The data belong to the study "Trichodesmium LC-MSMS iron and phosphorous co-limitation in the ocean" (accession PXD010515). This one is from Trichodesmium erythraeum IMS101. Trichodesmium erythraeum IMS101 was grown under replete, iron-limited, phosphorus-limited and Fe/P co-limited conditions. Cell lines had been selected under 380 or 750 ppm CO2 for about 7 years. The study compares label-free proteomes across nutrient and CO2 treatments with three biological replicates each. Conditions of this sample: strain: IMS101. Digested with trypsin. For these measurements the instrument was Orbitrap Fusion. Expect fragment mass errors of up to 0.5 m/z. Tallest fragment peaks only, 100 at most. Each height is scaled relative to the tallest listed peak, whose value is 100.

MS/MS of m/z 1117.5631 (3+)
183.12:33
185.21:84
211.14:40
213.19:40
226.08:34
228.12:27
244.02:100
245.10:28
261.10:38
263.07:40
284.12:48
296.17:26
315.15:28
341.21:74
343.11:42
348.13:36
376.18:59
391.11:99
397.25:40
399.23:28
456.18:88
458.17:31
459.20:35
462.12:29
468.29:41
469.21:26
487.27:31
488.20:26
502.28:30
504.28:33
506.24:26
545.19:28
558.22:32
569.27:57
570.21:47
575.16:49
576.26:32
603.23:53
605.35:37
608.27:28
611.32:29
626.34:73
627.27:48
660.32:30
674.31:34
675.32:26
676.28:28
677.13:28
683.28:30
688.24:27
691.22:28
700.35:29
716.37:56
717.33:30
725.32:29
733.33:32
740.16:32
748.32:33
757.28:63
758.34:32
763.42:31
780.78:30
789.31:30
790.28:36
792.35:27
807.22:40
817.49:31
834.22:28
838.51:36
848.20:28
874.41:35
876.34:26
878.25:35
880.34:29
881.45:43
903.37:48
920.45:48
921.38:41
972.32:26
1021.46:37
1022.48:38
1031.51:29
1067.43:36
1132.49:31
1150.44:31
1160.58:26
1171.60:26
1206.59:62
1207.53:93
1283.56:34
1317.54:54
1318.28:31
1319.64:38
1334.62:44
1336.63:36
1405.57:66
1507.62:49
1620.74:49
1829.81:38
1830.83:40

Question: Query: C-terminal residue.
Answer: K, that is, lysine.

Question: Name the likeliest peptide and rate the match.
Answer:
1) IVQDFITADQFENPILTAQGQTYMGTAIHK | 99%

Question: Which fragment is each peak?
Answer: 185.21 -> a2+ | 213.19 -> b2+ | 284.12 -> y2+ | 341.21 -> b3+ | 397.25 -> y3+ | 456.18 -> b4+ | 468.29 -> y4+ | 502.28 -> b9++ or y9-H2O++ | 569.27 -> y5+ | 603.23 -> b5+ | 608.27 -> y6-H2O+ | 626.34 -> y6+ | 716.37 -> b6+ | 717.33 -> b6+ isotope | 757.28 -> y7+ | 758.34 -> y7+ isotope | 789.31 -> a7+ | 817.49 -> b7+ | 920.45 -> y8+ | 972.32 -> y18++ | 1021.46 -> y9+ | 1206.59 -> y11+ | 1318.28 -> y24++ | 1334.62 -> y12+ | 1405.57 -> y13+ | 1829.81 -> y17+ | 1830.83 -> y17+ isotope

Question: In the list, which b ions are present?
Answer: b2, b3, b4, b5, b6 and b7.

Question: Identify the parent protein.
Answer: von Willebrand factor, type A (Tery_2368, Q112I6), residues 71 to 100.